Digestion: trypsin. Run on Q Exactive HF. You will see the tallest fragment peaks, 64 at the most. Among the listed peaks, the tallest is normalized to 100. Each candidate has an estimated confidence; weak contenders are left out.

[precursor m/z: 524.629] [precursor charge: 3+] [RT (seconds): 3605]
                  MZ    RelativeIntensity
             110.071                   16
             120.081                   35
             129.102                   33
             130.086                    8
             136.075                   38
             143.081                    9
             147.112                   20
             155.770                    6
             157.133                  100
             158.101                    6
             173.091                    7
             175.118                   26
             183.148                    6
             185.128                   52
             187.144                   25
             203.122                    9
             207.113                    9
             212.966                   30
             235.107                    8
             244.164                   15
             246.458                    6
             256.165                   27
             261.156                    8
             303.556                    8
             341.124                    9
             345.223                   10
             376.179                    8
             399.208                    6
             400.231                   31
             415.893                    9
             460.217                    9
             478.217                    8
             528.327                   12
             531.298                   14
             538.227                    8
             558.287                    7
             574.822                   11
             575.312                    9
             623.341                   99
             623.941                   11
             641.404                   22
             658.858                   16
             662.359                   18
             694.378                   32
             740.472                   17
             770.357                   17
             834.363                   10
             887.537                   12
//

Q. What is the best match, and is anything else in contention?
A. AIAAPSC(pam)FVLKPQR [confident, 99%]

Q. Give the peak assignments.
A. 157.13 a2 | 623.34 y10 2+ | 185.13 b2 | 120.08 immonium F | 694.38 y12 2+ | 400.23 y3 | 256.17 b3 | 175.12 y1 | 641.40 y5 | 740.47 y6 | 658.86 y11 2+ | 531.30 y8 2+ | 887.54 y7 | 528.33 y4 | 574.82 y9 2+ | 143.08 internal AA

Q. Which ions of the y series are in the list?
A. y1, y3, y4, y5, y6, y7, y8, y9, y10, y11 and y12.

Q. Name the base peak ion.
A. m/z 157.133 = a2; the first 2 residues (AI), charge 1+, minus CO.

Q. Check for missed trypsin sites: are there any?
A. Zero missed sites.

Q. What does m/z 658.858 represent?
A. m/z 658.858 = y11 2+; the last 11 residues (APSCFVLKPQR), charge 2+.